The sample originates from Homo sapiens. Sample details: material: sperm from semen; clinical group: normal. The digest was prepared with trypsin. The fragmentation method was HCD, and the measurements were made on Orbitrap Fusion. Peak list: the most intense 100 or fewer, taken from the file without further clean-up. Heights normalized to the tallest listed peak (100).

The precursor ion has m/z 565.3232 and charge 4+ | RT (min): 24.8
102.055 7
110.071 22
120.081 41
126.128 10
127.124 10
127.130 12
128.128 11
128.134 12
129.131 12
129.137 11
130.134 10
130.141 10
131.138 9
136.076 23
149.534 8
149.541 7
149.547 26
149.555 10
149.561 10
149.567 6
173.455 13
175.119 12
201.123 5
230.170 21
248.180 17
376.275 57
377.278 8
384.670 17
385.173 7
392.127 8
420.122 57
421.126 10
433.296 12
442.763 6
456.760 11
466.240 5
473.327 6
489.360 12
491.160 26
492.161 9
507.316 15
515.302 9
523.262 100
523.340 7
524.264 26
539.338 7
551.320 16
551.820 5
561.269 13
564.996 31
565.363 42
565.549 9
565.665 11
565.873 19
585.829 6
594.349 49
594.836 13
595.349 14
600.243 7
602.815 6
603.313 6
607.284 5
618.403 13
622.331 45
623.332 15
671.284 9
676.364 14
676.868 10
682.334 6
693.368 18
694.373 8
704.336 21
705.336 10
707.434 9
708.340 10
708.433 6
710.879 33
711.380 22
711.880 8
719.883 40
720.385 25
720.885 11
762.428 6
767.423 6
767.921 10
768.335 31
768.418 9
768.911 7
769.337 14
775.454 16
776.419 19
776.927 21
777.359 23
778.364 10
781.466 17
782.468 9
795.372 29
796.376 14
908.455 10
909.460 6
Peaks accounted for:
102.055  imm. E
126.128  reporter
127.124  reporter
127.130  reporter
128.128  reporter
128.134  reporter
129.131  reporter
129.137  reporter
130.134  reporter
130.141  reporter
131.138  reporter
136.076  imm. Y
230.170  whole tag
376.275  y1
377.278  y1+i
442.763  b4-NH3^2
507.316  y2
551.320  b6^2
551.820  b6^2+i
585.829  b7-H2O^2
594.349  y3
594.836  b7^2
595.349  y3+i
676.364  b8^2
676.868  b8^2+i
707.434  y4
708.433  y4+i
710.879  b9-H2O^2
711.380  b9-H2O^2+i
711.880  b9-H2O^2+2i
719.883  b9^2
720.385  b9^2+i
720.885  b9^2+2i
767.423  b10-H2O^2
767.921  b10-NH3^2
768.418  b10-NH3^2+i
776.419  b10^2
776.927  b10^2+i
Best match: (tmt)-AQDK(tmt)AESYSLISMK(tmt) (99%)
Mods: a TMT 6/10/11-plex tag on the N-terminus, a TMT 6/10/11-plex tag on K4 and a TMT 6/10/11-plex tag on K14 | Elemental formula: C91[13C]12H171N20[15N]3O30S | Monoisotopic mass: 2257.2597 Da | Precursor mass error: +1.8 ppm | Intensity explained: 37% | Bonds covered: 8 of 13 | Organism: Homo sapiens | Precursor neutral mass: 2257.264 Da | Order not shown by the fragments: A1-E6